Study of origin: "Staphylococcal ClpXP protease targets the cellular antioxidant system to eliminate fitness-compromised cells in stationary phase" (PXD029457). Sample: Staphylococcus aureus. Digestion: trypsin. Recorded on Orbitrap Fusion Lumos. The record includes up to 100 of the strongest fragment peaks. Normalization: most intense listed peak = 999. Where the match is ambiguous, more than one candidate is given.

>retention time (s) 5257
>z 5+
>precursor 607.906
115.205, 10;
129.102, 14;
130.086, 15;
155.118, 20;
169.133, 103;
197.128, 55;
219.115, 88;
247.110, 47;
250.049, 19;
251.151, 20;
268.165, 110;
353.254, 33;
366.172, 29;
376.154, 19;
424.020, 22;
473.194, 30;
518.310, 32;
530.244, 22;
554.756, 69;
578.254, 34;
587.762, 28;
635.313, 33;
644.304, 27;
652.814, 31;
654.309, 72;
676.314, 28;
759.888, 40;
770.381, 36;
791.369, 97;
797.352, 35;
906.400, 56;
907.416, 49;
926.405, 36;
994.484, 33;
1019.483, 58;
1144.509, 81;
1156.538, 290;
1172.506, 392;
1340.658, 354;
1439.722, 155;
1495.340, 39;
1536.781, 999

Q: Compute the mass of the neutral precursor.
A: With 1.00728 as the proton mass, (m/z − 1.00728) × 5 = 3034.494 Da.

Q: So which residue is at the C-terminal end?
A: Lysine (K).

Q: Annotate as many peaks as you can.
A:
ion	m/z
y6	654.309
y7	791.369
y8	906.400
y9	1019.483
y10	1156.538
y11^2	635.313
y12	1340.658
y13	1439.722
y14	1536.781
b2	247.110
b3	376.154
b8^2	473.194
b10	1172.506
y1-H2O	129.102
y1-NH3	130.086
y14-H2O^2	759.888
a2	219.115
a10	1144.509
internal PV-CO	169.133
internal PV	197.128
internal IH	251.151
internal PVA	268.165
internal PVAIH	518.310

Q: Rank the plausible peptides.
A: M(ox)VEGLM(ox)HDLNITIPVAIHLDHGSSFEK
Match probability: 99%